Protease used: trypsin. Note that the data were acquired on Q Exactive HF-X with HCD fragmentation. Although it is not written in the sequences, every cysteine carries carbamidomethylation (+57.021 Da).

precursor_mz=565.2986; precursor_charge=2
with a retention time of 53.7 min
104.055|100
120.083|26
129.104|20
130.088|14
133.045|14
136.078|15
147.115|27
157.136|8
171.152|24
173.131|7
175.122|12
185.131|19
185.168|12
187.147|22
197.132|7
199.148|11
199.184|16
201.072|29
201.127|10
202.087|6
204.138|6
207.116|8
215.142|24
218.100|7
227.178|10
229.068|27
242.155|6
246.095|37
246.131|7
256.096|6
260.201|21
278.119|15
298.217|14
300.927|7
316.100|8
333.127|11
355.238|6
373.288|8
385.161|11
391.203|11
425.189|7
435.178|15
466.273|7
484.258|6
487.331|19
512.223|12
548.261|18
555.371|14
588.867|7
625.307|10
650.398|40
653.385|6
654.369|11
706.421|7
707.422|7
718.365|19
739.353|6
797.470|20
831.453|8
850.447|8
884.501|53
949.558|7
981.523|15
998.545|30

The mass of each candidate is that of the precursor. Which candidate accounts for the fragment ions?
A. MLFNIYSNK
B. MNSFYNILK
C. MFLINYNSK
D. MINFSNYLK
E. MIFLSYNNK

Option: B; peptide: MNSFYNILK. How many b and y ions does each candidate match? 2 for A, 10 for B, 2 for C, 3 for D and 2 for E.

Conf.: 0.99
Fragment assignments: y1+ 147.115; y2+ 260.201; y3+ 373.288; y4+ 487.331; y5+ 650.398; y6+ 797.470; y7+ 884.501; y8+ 998.545; b2+ 246.095; b3+ 333.127; y1-H2O+ 129.104; y1-NH3+ 130.088; y8-NH3+ 981.523; b2-NH3+ 229.068; b3-NH3+ 316.100; a2+ 218.100; int. IL-CO 199.184; int. NS 202.087; int. IL 227.178; int. YN 278.119; int. YNI 391.203; int. FYN 425.189; int. NSFY 512.223; imm M 104.055; imm F 120.083; imm Y 136.078